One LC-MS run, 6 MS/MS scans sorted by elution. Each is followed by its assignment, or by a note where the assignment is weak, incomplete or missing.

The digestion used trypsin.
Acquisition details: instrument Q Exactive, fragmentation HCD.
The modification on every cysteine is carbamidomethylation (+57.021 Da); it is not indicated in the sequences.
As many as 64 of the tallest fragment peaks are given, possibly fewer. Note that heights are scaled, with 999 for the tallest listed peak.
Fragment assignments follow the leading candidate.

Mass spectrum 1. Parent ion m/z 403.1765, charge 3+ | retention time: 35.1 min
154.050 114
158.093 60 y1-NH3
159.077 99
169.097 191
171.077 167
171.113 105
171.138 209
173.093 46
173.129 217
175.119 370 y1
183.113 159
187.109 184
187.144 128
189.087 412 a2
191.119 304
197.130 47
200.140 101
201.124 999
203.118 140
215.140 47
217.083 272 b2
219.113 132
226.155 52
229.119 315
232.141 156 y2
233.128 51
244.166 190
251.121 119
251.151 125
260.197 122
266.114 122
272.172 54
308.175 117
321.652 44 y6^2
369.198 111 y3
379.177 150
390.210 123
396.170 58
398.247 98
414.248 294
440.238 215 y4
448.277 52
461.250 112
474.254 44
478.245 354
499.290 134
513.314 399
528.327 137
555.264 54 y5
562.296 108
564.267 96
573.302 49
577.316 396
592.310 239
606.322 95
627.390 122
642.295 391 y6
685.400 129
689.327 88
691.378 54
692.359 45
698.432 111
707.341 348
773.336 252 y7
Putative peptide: SEAFMSDAHGR (99%)
Molecular formula: C49H74N16O18S

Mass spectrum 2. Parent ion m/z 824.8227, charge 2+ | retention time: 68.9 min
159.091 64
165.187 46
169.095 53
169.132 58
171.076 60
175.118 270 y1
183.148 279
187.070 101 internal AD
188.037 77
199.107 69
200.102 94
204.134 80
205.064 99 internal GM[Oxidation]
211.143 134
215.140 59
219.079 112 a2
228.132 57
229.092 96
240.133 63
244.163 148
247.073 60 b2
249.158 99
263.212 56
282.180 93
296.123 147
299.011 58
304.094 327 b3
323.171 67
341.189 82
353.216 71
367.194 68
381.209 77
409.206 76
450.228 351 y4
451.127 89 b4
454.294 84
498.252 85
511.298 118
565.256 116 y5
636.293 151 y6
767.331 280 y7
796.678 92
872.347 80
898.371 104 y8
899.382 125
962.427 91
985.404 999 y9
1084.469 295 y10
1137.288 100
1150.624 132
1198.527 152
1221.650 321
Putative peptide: DMGM[Oxidation]NVSMMADSTSR (99%)
Molecular formula: C61H105N19O26S4

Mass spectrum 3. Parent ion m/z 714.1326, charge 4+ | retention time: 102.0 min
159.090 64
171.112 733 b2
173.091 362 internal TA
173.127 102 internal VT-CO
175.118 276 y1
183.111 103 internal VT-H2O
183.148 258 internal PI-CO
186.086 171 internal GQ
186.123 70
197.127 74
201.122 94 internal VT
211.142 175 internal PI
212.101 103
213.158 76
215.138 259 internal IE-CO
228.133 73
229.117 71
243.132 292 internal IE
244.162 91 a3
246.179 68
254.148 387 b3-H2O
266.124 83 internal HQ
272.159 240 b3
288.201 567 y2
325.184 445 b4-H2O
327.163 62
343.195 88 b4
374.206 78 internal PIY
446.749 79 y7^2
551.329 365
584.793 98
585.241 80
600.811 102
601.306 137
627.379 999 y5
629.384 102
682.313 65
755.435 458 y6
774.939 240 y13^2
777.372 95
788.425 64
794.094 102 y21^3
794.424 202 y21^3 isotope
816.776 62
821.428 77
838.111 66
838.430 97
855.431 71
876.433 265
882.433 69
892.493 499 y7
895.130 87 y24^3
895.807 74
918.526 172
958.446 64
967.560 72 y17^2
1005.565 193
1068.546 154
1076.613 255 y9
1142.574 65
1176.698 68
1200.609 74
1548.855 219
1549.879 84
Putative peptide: AVTAMNGQM[Oxidation]VGTKPIYVALHQPIEIR (80%); alternatively AVTAM[Oxidation]NGQMVGTKPIYVALHQPIEIR (20%)

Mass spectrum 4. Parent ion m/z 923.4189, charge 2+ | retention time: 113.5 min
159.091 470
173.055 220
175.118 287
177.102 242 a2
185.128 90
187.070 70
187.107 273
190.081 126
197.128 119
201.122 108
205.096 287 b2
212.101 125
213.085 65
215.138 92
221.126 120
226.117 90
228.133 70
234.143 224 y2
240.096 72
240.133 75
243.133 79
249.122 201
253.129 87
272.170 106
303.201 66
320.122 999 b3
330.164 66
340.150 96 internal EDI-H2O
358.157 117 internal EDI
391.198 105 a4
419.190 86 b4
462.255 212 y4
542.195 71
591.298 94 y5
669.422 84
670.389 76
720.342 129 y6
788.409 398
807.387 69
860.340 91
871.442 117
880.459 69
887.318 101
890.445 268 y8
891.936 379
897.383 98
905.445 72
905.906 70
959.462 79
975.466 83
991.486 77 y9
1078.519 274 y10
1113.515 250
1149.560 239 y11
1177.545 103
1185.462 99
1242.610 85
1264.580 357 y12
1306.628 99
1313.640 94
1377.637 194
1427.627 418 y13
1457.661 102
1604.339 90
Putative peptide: GFDVYDASTGIEEDISK (99%)
Molecular formula: C80H120N18O32

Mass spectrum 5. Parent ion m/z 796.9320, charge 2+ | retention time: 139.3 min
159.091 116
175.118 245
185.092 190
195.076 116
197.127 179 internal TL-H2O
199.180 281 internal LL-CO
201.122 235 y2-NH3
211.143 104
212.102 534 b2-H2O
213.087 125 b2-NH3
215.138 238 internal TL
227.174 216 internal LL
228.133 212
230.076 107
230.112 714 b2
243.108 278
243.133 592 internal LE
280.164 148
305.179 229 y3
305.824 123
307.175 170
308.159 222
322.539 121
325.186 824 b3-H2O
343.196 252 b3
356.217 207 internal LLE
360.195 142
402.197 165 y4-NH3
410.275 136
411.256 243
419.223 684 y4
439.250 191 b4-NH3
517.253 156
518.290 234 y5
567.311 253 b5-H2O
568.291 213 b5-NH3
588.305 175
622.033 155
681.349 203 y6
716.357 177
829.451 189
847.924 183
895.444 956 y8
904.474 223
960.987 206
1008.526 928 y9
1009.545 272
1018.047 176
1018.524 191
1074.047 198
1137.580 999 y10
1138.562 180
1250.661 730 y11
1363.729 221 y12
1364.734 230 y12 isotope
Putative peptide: QTLLELVDYVNSAK (99%)
Molecular formula: C71H117N17O24

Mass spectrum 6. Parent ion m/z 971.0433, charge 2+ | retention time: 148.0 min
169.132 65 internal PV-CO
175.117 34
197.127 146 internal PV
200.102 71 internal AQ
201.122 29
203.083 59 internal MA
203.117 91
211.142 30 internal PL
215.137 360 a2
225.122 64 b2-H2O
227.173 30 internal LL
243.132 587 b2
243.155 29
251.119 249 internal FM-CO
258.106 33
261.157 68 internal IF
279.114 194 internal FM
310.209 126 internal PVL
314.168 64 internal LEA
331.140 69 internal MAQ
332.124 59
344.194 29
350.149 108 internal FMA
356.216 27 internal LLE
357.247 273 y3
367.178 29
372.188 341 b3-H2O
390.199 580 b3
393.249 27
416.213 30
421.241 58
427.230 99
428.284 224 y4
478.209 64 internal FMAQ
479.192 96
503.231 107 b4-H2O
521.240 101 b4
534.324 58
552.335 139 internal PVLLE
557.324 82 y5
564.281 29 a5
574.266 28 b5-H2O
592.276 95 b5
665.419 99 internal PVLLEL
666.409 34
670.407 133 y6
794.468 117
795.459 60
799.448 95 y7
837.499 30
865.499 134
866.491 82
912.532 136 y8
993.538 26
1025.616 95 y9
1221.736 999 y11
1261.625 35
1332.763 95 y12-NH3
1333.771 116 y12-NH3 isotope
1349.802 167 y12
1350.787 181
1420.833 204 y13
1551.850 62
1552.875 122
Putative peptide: EIFMAQPVLLELEAPLK (99%)
Molecular formula: C91H149N19O25S